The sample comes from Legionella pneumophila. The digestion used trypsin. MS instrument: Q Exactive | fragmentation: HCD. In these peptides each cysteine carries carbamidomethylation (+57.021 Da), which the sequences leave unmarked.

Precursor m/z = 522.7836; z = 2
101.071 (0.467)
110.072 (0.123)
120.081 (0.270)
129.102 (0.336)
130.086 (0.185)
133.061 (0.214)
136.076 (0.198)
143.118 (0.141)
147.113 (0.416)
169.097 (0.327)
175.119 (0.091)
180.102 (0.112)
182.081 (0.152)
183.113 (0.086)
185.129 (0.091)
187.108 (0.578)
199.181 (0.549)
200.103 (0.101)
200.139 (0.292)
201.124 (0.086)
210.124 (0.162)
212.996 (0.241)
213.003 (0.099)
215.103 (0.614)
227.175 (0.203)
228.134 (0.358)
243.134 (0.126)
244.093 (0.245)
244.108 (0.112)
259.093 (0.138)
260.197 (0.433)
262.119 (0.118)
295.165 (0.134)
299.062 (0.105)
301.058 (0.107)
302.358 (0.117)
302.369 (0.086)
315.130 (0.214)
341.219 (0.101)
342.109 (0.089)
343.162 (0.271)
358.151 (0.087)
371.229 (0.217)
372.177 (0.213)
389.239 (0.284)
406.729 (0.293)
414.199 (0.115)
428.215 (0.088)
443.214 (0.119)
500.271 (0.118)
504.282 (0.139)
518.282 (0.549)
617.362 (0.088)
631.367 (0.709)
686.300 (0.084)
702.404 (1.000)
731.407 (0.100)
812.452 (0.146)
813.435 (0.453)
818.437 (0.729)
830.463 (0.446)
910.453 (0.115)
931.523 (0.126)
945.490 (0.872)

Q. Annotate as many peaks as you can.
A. 147.11 y1; 260.20 y2; 389.24 y3; 518.28 y4; 631.37 y5; 702.40 y6; 830.46 y7; 945.49 y8; 215.10 b2; 343.16 b3; 414.20 b4; 129.10 y1-18; 130.09 y1-17; 371.23 y3-18; 500.27 y4-18; 812.45 y7-18; 813.44 y7-17; 406.73 y7-18^2; 187.11 a2; 185.13 internal AL; 200.10 internal QA; 243.13 internal LE; 244.09 internal DQ; 259.09 internal EE; 315.13 internal DQA; 372.18 internal LEE; 428.22 internal DQAL; 443.21 internal ALEE; 101.07 immonium Q

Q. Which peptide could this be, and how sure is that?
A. VDQALEELK, 99%

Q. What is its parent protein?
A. Dot/Icm secretion system substrate (C3928_08010, A0A2S6EZU8), residues 537 to 545; it is shared, with other genes numbering 3.